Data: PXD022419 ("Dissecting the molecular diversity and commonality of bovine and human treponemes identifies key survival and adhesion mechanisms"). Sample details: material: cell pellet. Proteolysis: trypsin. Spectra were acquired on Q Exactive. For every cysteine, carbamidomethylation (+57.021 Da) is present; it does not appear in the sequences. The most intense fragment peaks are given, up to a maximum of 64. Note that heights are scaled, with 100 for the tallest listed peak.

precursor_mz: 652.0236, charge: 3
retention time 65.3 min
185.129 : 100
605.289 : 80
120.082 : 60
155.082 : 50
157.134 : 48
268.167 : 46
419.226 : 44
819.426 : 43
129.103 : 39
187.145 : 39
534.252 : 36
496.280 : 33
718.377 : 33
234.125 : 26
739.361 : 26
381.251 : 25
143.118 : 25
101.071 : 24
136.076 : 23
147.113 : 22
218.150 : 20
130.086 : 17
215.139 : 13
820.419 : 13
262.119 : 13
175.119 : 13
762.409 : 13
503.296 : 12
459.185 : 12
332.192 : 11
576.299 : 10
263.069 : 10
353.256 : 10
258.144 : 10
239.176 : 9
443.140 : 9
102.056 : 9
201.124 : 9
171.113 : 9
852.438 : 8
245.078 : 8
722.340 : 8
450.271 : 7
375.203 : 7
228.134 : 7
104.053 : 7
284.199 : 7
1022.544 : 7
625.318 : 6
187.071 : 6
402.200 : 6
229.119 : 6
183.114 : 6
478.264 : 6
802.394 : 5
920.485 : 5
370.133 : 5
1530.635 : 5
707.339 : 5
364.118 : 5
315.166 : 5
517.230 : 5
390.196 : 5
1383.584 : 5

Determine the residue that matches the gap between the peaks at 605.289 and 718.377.
The step is 113.088; leucine or isoleucine (L/I) has residue mass 113.084 and matches it.

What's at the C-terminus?
It is lysine (K).

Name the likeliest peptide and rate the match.
- LAVPGLLDENITIADSNAK (prob. 0.99)

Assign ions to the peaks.
b2 185.13; y6 605.29; internal PG 155.08; a2 157.13; internal AVP 268.17; y4 419.23; y8 819.43; y1-H2O 129.10; internal IT-CO 187.15; y5 534.25; internal PGLLD 496.28; y7 718.38; b4 381.25; internal AV-CO 143.12; y1 147.11; y2 218.15; y1-NH3 130.09; internal IT 215.14; y3 332.19; a4 353.26; Imm-E 102.06; y2-NH3 201.12; internal AV 171.11; internal DE 245.08; internal NI 228.13; b3 284.20; b10 1022.54; internal PGLLDE 625.32; internal AD 187.07; y4-NH3 402.20; internal LD 229.12; y8-NH3 802.39; y3-NH3 315.17; y5-NH3 517.23
Apparently also in the isolation window: NFIVFEGIDGTGTTSQLR [z=3] - y1 175.12; b2 262.12; b3 375.20; y4 503.30; y7 762.41; b8 920.49